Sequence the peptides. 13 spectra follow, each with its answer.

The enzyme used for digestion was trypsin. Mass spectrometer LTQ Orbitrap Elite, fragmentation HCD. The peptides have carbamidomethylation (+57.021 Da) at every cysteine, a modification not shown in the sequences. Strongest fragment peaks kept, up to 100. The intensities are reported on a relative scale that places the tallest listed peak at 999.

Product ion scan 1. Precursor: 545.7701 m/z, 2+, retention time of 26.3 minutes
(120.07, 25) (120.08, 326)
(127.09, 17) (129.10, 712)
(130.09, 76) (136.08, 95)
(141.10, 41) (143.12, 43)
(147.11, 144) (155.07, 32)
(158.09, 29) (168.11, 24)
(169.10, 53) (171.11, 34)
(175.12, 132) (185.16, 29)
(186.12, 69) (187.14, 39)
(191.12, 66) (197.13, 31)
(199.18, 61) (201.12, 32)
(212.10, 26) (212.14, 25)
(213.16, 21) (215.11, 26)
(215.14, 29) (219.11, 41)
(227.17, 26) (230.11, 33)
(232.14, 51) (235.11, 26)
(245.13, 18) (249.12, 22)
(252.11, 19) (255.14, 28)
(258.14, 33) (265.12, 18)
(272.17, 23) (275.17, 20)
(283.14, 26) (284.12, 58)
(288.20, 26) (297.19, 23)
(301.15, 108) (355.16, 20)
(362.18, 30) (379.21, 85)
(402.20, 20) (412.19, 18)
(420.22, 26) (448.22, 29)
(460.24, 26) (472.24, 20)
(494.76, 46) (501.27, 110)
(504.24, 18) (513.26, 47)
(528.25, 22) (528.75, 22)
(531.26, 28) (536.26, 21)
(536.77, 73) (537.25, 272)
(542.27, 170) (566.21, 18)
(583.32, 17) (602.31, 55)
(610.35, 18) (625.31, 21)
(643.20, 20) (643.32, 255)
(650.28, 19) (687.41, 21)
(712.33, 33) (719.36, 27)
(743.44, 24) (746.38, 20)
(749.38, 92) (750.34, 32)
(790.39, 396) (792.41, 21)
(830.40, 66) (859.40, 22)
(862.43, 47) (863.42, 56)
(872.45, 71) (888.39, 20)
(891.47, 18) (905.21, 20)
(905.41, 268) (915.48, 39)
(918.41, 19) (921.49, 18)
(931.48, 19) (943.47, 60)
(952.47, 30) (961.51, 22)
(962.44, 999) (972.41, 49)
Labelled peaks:
m/z 175.12: y1
m/z 232.14: y2
m/z 379.21: y3
m/z 542.27: y4
m/z 643.32: y5
m/z 790.39: y6
m/z 905.41: y7
m/z 962.44: y8
m/z 186.12: b2
m/z 301.15: b3
m/z 448.22: b4
m/z 712.33: b6
m/z 859.40: b7
m/z 158.09: y1-17
m/z 215.11: y2-17
m/z 362.18: y3-17
m/z 625.31: y5-18
m/z 888.39: y7-17
m/z 168.11: b2-18
m/z 169.10: b2-17
m/z 283.14: b3-18
m/z 284.12: b3-17
m/z 531.26: b5-18
m/z 536.77: parent-18^2+
m/z 537.25: parent-17^2+
m/z 265.12: int. TY
m/z 412.19: int. FTY
m/z 120.08: immonium F
m/z 136.08: immonium Y
Putative peptide: KGDFTYFGR
Confidence: high, 99%
Not ruled out: none in contention
Share of listed intensity explained: 54%
Neutral mass: 1089.526 Da

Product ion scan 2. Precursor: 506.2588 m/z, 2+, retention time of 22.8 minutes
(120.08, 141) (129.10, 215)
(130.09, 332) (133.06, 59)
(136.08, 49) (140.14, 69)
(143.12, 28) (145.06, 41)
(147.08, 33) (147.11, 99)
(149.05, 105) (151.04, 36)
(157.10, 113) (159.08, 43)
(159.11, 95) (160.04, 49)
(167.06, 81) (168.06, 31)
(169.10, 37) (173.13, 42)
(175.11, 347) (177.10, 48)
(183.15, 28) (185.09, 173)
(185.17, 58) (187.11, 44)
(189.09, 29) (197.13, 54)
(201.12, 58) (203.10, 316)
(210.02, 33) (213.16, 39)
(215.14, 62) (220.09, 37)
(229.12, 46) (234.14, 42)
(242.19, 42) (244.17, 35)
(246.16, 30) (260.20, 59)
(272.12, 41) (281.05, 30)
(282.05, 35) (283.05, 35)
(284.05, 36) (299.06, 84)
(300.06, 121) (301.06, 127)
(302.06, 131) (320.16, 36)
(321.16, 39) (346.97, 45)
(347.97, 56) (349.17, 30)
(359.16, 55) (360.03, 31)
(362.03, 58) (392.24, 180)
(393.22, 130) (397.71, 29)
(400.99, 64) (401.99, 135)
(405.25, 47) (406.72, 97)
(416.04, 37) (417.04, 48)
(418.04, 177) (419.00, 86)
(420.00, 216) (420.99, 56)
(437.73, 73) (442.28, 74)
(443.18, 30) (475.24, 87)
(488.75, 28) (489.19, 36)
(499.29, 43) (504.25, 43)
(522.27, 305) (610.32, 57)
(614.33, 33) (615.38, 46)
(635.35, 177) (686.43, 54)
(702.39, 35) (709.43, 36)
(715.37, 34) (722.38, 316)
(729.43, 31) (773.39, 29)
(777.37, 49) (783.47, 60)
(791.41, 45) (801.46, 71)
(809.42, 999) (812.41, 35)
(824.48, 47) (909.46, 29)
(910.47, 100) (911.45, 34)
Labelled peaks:
m/z 246.16: y2
m/z 393.22: y3
m/z 522.27: y4
m/z 635.35: y5
m/z 722.38: y6
m/z 809.42: y7
m/z 910.47: y8
m/z 203.10: b2
m/z 504.25: y4-18
m/z 791.41: y7-18
m/z 185.09: b2-18
m/z 272.12: b3-18
m/z 359.16: b4-18
m/z 175.11: a2
m/z 120.08: immonium F
Putative peptide: TTSSIEFAR
Confidence: high, 99%
Not ruled out: none in contention
Share of listed intensity explained: 37%
Neutral mass: 1010.503 Da

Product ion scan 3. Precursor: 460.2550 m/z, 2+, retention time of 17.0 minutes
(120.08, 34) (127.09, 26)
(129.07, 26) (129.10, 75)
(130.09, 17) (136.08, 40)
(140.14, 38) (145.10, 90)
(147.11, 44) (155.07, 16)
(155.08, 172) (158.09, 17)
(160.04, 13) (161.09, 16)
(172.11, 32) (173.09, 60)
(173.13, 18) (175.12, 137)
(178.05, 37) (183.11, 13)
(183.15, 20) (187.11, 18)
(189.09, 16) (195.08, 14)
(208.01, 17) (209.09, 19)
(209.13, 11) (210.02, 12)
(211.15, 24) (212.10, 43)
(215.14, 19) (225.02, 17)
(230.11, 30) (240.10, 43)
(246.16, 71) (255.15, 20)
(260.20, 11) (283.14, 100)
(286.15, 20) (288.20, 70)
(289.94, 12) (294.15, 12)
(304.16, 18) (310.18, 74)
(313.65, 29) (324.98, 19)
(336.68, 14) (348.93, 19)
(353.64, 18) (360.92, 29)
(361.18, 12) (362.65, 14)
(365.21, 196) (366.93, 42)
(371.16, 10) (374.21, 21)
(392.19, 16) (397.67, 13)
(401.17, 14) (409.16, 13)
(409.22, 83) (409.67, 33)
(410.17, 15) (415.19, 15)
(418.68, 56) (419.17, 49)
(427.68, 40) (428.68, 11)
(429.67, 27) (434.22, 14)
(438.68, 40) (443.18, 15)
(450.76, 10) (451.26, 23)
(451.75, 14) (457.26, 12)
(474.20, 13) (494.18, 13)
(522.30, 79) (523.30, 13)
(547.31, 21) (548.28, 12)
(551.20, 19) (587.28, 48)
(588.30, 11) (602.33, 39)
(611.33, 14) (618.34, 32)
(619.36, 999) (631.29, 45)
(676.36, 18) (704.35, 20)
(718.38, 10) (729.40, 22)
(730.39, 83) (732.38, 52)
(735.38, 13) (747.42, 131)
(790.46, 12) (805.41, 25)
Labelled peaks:
m/z 175.12: y1
m/z 246.16: y2
m/z 409.22: y3
m/z 522.30: y4
m/z 619.36: y5
m/z 310.18: y5^2+
m/z 747.42: y6
m/z 374.21: y6^2+
m/z 173.09: b2
m/z 158.09: y1-17
m/z 392.19: y3-17
m/z 602.33: y5-17
m/z 730.39: y6-17
m/z 155.08: b2-18
m/z 283.14: b3-18
m/z 145.10: a2
m/z 451.75: parent-17^2+
m/z 183.15: int. PL-28
m/z 211.15: int. PL
m/z 212.10: int. TQ-18
m/z 230.11: int. TQ
m/z 136.08: immonium Y
Putative peptide: ATQPLYAR
Confidence: high, 99%
Not ruled out: none in contention
Share of listed intensity explained: 54%
Neutral mass: 918.495 Da

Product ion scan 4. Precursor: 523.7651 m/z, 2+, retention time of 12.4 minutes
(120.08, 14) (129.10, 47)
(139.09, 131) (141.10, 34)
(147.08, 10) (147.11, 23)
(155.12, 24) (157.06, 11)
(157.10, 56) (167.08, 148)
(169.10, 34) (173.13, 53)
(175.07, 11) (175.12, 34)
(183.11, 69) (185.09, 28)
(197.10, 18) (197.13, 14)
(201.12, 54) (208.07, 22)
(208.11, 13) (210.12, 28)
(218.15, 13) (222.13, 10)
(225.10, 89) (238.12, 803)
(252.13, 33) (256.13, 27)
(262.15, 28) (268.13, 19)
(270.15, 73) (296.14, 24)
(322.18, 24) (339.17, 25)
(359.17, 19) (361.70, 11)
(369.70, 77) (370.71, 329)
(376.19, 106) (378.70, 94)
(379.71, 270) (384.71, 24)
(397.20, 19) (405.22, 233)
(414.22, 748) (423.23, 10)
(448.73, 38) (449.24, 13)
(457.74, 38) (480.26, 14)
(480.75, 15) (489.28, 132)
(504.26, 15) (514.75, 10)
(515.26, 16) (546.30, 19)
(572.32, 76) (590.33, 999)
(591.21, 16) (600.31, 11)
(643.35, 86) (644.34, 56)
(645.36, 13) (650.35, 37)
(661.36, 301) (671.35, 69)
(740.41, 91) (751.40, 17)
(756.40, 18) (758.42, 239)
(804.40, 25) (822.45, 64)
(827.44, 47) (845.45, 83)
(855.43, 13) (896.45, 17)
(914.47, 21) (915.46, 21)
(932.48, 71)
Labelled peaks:
m/z 147.11: y1
m/z 218.15: y2
m/z 650.35: y6
m/z 751.40: y7
m/z 822.45: y8
m/z 480.26: y9^2+
m/z 225.10: b2
m/z 296.14: b3
m/z 129.10: y1-18
m/z 201.12: y2-17
m/z 449.24: y4-17
m/z 197.10: a2
m/z 515.26: parent-17^2+
m/z 120.08: immonium F
Putative peptide: SHATPSTFAK
Confidence: fairly high, 90%
Not ruled out: none in contention
Share of listed intensity explained: 7%
Neutral mass: 1045.516 Da

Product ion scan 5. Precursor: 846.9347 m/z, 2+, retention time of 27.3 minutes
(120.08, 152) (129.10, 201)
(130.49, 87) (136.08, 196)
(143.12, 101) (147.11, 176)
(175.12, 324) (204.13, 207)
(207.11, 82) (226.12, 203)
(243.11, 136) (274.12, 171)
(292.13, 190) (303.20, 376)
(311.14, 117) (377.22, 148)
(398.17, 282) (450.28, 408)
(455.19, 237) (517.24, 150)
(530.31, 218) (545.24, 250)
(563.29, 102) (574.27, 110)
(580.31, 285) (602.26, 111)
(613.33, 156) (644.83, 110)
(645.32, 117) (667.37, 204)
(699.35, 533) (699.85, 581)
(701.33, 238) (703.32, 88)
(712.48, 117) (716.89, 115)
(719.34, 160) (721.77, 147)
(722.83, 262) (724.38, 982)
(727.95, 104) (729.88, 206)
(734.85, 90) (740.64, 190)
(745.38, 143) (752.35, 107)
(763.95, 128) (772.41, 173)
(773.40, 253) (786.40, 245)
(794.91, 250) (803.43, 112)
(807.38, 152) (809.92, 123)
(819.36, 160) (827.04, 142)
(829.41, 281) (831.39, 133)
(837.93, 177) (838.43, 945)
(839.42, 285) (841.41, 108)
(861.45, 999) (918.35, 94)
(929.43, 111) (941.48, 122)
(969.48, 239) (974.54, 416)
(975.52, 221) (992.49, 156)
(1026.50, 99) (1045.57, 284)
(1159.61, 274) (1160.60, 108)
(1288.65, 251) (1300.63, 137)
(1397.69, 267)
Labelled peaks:
m/z 175.12: y1
m/z 530.31: y4
m/z 667.37: y5
m/z 724.38: y6
m/z 861.45: y7
m/z 974.54: y8
m/z 1045.57: y9
m/z 1159.61: y10
m/z 580.31: y10^2+
m/z 1288.65: y11
m/z 644.83: y11^2+
m/z 729.88: y13^2+
m/z 773.40: y14^2+
m/z 292.13: b3
m/z 719.34: b7
m/z 969.48: b9
m/z 1026.50: b10
m/z 274.12: b3-18
m/z 701.33: b7-18
m/z 207.11: a2
m/z 837.93: parent-18^2+
m/z 838.43: parent-17^2+
m/z 120.08: immonium F
Putative peptide: FSGLENALHGHNQLR
Confidence: high, 99%
Not ruled out: none in contention
Share of listed intensity explained: 42%
Neutral mass: 1691.855 Da

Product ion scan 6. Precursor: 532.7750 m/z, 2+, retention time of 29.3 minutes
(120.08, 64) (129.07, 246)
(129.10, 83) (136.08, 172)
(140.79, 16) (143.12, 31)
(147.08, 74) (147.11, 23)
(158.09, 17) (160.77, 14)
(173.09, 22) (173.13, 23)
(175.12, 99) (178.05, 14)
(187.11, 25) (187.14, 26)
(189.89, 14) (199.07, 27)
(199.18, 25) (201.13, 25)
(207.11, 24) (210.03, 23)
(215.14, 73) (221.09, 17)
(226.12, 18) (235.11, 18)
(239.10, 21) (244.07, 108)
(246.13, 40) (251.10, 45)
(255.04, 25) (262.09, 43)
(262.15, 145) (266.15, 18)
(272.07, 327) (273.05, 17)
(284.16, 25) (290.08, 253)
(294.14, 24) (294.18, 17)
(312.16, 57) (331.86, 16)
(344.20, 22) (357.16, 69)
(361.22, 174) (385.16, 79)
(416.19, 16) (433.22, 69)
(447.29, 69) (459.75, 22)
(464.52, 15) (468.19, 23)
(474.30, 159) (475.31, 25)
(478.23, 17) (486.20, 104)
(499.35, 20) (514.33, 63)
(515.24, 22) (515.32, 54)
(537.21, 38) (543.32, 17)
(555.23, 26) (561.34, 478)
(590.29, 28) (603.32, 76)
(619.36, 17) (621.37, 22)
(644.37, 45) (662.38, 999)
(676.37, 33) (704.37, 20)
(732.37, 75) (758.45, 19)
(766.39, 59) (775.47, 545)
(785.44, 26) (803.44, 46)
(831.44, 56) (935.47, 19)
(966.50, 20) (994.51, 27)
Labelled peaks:
m/z 175.12: y1
m/z 262.15: y2
m/z 361.22: y3
m/z 474.30: y4
m/z 561.34: y5
m/z 662.38: y6
m/z 775.47: y7
m/z 290.08: b2
m/z 158.09: y1-17
m/z 543.32: y5-18
m/z 644.37: y6-18
m/z 272.07: b2-18
m/z 385.16: b3-18
m/z 486.20: b4-18
m/z 262.09: a2
m/z 173.13: int. SL-28
m/z 187.11: int. VS
m/z 187.14: int. IT-28
m/z 201.13: int. SL
m/z 215.14: int. IT
Putative peptide: ECITSLVSR
Confidence: high, 99%
Not ruled out: none in contention
Share of listed intensity explained: 60%
Neutral mass: 1063.535 Da

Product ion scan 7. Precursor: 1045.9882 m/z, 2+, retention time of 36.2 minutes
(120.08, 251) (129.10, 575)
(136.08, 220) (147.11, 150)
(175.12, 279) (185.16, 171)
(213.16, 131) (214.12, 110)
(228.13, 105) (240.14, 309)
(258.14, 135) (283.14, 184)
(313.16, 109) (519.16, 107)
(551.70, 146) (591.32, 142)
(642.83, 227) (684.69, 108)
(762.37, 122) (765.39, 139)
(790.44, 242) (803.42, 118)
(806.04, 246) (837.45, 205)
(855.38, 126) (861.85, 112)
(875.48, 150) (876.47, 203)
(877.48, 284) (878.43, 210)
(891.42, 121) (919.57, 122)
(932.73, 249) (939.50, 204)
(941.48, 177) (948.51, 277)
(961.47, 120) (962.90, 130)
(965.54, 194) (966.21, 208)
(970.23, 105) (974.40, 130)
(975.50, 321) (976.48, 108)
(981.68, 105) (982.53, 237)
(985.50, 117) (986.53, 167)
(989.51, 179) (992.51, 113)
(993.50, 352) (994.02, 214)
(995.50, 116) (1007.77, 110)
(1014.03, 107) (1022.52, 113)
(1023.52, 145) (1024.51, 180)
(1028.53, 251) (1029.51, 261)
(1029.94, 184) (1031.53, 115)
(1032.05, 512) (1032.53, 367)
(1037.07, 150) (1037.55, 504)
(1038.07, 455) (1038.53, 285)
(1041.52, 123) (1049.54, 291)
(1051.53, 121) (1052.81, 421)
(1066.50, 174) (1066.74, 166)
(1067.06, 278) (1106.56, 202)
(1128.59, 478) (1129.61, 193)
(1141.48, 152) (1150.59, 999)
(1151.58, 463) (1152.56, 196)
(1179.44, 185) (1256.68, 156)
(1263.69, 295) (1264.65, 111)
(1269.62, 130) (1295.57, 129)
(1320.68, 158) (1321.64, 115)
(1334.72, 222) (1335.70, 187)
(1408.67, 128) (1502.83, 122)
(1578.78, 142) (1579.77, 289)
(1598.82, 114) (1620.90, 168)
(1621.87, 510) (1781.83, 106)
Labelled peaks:
m/z 147.11: y1
m/z 790.44: y8
m/z 877.48: y9
m/z 948.51: y10
m/z 1049.54: y11
m/z 1150.59: y12
m/z 1263.69: y13
m/z 1334.72: y14
m/z 129.10: y1-18
m/z 1031.53: y11-18
m/z 1032.53: y11-17
m/z 283.14: a2
m/z 120.08: immonium F
m/z 136.08: immonium Y
Putative peptide: FYNGDCAITTASSGSLADIK
Confidence: fairly high, 90%
Not ruled out: none in contention
Share of listed intensity explained: 21%
Neutral mass: 2089.962 Da

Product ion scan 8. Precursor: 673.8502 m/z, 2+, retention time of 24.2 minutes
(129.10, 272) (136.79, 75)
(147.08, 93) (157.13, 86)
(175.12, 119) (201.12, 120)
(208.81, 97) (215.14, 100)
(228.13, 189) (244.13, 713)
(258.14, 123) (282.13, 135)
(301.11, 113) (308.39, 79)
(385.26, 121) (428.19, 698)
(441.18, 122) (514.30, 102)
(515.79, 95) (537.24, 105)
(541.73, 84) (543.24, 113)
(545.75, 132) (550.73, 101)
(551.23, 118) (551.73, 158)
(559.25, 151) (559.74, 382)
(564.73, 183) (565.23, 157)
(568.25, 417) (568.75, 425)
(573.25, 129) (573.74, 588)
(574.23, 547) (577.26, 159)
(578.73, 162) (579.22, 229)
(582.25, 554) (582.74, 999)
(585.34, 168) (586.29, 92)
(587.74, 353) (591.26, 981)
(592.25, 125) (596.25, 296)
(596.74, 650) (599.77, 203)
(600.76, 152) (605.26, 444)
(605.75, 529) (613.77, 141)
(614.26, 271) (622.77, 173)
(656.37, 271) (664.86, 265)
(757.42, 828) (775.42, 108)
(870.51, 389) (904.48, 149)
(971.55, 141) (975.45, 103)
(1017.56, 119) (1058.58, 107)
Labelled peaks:
m/z 175.12: y1
m/z 385.26: y3
m/z 514.30: y4
m/z 585.34: y5
m/z 656.37: y6
m/z 757.42: y7
m/z 870.51: y8
m/z 971.55: y9
m/z 1058.58: y10
m/z 573.25: b6-17
m/z 147.08: a2
Putative peptide: SSNSTITAAEPLR
Confidence: high, 99%
Not ruled out: none in contention
Share of listed intensity explained: 15%
Neutral mass: 1345.686 Da

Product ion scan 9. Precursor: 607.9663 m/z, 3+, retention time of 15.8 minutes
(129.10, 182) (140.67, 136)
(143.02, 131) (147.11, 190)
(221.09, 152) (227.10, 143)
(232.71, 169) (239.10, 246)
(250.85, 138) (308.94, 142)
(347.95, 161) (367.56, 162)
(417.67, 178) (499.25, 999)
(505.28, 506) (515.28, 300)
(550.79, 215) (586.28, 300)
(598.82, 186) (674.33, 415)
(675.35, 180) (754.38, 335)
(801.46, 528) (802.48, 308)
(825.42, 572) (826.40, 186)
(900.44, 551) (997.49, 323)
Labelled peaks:
m/z 147.11: y1
m/z 674.33: y6
m/z 900.44: y8
m/z 997.49: y9
m/z 499.25: y9^2+
m/z 586.28: b5
m/z 754.38: b7
m/z 825.42: b8
m/z 129.10: y1-18
Putative peptide: KQEEAPAAPPEPTAEEK
Confidence: fairly high, 90%
Not ruled out: none in contention
Share of listed intensity explained: 48%
Neutral mass: 1820.877 Da

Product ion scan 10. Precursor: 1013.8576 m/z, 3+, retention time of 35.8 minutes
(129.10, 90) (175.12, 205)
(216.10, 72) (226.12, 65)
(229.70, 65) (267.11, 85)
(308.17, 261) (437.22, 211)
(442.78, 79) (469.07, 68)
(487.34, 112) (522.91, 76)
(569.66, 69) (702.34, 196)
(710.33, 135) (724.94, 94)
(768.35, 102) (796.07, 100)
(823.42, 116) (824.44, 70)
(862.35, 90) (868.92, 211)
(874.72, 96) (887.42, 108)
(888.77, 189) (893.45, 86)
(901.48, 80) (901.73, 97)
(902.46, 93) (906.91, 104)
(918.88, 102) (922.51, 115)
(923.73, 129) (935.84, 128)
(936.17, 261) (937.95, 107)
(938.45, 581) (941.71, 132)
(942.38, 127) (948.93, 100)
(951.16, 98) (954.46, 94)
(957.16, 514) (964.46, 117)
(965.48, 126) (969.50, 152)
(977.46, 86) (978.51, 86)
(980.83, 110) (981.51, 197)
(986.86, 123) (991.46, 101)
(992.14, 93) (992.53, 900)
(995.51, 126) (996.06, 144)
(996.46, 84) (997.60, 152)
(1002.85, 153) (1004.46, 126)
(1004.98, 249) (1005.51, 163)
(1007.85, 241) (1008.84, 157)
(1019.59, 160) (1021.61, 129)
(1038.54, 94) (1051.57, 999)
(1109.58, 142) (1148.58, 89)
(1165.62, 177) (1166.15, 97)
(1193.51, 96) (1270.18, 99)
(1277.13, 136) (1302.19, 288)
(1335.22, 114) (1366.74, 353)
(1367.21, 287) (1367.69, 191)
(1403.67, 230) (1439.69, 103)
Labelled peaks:
m/z 175.12: y1
m/z 487.34: y4
m/z 965.48: y8
m/z 1051.57: y18^2+
m/z 1165.62: y20^2+
m/z 1302.19: y22^2+
m/z 957.16: y24^3+
m/z 308.17: b3
m/z 437.22: b4
m/z 710.33: b6
m/z 823.42: b7
m/z 938.45: b8
m/z 902.46: b15^2+
m/z 981.51: b17^2+
m/z 1277.13: b22^2+
m/z 901.48: y8-64
m/z 992.53: parent-64^3+
m/z 1007.85: parent-18^3+
Putative peptide: VAHECILDIRPLKEETGISEM[+15.9949]DIAKR
Confidence: fairly high, 90%
Not ruled out: none in contention
Share of listed intensity explained: 40%
Neutral mass: 3038.551 Da

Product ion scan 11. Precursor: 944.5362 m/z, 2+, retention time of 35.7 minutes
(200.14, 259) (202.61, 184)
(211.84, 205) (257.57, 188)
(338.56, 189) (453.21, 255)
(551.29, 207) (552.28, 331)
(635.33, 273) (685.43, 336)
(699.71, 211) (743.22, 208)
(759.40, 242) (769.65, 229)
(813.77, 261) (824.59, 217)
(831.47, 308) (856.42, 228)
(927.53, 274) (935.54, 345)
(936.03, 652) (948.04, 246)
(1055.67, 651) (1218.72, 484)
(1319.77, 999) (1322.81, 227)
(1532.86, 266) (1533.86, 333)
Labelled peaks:
m/z 685.43: y6
m/z 1055.67: y10
m/z 1218.72: y11
m/z 1319.77: y12
m/z 1532.86: y14
m/z 453.21: b4-17
m/z 551.29: b5-18
m/z 552.28: b5-17
m/z 200.14: a2
m/z 935.54: parent-18^2+
m/z 936.03: parent-17^2+
m/z 1533.86: y14 13C
Putative peptide: QVQNVTYGTLVSVRPVK
Confidence: fairly high, 90%
Not ruled out: none in contention
Share of listed intensity explained: 58%
Neutral mass: 1887.058 Da

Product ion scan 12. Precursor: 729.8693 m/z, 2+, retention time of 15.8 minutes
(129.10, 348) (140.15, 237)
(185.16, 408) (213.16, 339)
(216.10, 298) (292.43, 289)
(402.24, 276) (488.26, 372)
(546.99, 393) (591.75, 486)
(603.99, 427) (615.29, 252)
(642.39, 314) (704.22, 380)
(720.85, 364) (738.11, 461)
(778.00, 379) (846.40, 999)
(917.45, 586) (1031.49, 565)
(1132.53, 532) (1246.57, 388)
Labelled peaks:
m/z 488.26: y5
m/z 846.40: y9
m/z 917.45: y10
m/z 1031.49: y11
m/z 1132.53: y12
m/z 1246.57: y13
m/z 213.16: b2
m/z 615.29: y13-17^2+
m/z 185.16: a2
m/z 720.85: parent-18^2+
m/z 216.10: int. NT
Putative peptide: LVNTNADATAAANGR
Confidence: fairly high, 90%
Not ruled out: none in contention
Share of listed intensity explained: 56%
Neutral mass: 1457.724 Da

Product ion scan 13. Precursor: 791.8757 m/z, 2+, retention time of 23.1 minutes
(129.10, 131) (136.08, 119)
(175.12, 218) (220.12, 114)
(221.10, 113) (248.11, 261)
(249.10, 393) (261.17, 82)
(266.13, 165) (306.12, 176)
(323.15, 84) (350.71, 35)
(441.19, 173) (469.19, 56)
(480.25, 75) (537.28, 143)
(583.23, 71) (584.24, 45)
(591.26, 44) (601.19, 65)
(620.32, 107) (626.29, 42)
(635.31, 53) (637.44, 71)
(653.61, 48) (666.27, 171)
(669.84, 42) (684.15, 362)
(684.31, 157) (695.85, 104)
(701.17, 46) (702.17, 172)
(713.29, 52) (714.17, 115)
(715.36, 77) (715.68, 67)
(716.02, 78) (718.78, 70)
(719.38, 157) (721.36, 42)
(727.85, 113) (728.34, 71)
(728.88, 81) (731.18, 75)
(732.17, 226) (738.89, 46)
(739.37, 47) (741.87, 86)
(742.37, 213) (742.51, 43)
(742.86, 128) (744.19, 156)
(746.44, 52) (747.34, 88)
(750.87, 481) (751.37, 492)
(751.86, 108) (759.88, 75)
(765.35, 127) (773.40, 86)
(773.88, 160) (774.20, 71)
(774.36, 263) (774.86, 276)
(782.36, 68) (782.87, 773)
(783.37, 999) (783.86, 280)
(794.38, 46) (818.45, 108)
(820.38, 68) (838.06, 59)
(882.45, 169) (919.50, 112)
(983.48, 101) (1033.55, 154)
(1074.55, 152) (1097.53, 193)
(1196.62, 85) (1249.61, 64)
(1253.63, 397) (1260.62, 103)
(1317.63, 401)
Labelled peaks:
m/z 175.12: y1
m/z 480.25: y4
m/z 537.28: y5
m/z 684.31: y6
m/z 783.37: y7
m/z 882.45: y8
m/z 983.48: y9
m/z 1097.53: y10
m/z 1260.62: y11
m/z 1317.63: y12
m/z 727.85: y13^2+
m/z 266.13: b2
m/z 323.15: b3
m/z 620.32: y6-64
m/z 719.38: y7-64
m/z 818.45: y8-64
m/z 919.50: y9-64
m/z 1253.63: y12-64
m/z 695.85: y13-64^2+
m/z 248.11: b2-18
m/z 249.10: b2-17
m/z 306.12: b3-17
m/z 469.19: b4-17
m/z 583.23: b5-17
m/z 782.36: b7-18
m/z 759.88: parent-64^2+
m/z 782.87: parent-18^2+
m/z 136.08: immonium Y
Putative peptide: QHGYNTVVM[+15.9949]GASFR
Confidence: high, 99%
Not ruled out: none in contention
Share of listed intensity explained: 47%
Neutral mass: 1581.737 Da